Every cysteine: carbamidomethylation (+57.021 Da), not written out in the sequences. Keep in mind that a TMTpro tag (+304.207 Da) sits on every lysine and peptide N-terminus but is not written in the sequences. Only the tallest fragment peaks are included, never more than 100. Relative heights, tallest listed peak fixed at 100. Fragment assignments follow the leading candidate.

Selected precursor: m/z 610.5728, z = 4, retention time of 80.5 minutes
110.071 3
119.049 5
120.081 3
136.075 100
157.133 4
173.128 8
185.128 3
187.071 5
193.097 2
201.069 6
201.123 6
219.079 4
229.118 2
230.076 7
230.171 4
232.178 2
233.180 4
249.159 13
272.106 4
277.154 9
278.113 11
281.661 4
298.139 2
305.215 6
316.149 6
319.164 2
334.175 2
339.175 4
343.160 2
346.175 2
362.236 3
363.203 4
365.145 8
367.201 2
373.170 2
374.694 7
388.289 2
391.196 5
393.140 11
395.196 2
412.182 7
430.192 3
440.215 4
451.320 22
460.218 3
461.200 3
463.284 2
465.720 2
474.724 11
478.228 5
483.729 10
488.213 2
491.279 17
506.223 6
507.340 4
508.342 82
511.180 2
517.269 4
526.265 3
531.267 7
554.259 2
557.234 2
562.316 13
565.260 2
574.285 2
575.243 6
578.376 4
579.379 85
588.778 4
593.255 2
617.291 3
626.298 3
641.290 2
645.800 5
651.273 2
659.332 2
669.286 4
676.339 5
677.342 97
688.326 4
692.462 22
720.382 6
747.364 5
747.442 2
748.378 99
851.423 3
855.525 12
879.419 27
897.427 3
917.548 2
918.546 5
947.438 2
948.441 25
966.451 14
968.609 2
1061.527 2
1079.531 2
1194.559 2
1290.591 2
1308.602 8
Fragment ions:
451.320 → y1 +K
508.342 → y2 +G
579.379 → y3 +A
692.462 → y4 +I
855.525 → y5 +Y
968.609 → y6 +L
362.236 → b1 +G
491.279 → b2 +E
562.316 → b3 +A
677.342 → b4 +D
748.378 → b5 +A
879.419 → b6 +M
966.451 → b7 +S
1079.531 → b8 +L
1194.559 → b9 +D
1308.602 → b11 +GG
659.332 → b4-18
948.441 → b7-18
1061.527 → b8-18
1290.591 → b11-18
463.284 → a2
720.382 → a5
851.423 → a6
157.133 → internal IA-28
173.128 → internal SL-28
185.128 → internal IA
187.071 → internal AD
201.069 → internal MS-18
201.123 → internal SL
219.079 → internal MS
229.118 → internal LD
230.076 → internal DGG
249.159 → internal YL-28
277.154 → internal YL
278.113 → internal GGY
298.139 → internal SLD-18
316.149 → internal SLD
334.175 → internal GYL
343.160 → internal LDGG
373.170 → internal SLDG
391.196 → internal GGYL
393.140 → internal DGGY
440.215 → internal YLY
136.075 → immonium Y
305.215 → cleaved tag
Likeliest peptide: GEADAMSLDGGYLYIAGK
Assignment confidence: confident
Alternative assignments: none in contention
Modified residues: only the fixed ones; Molecular formula: C96[13C]14H173N21[15N]4O34S; Error: -1.1 ppm; Cleavages seen: 16 of 17; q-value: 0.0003; Source protein: Serotransferrin (TF, Q29443); Position in protein: 406-423; Measured neutral mass: 2438.262 Da; Order not shown by the fragments: none

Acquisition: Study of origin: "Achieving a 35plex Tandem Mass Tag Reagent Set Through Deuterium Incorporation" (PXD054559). The sample was obtained from Homo sapiens. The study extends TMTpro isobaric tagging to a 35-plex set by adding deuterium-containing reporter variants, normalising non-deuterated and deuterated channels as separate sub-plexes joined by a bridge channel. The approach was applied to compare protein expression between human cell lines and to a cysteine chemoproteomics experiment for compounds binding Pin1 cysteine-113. Digestion: trypsin. How were the ions fragmented? By HCD.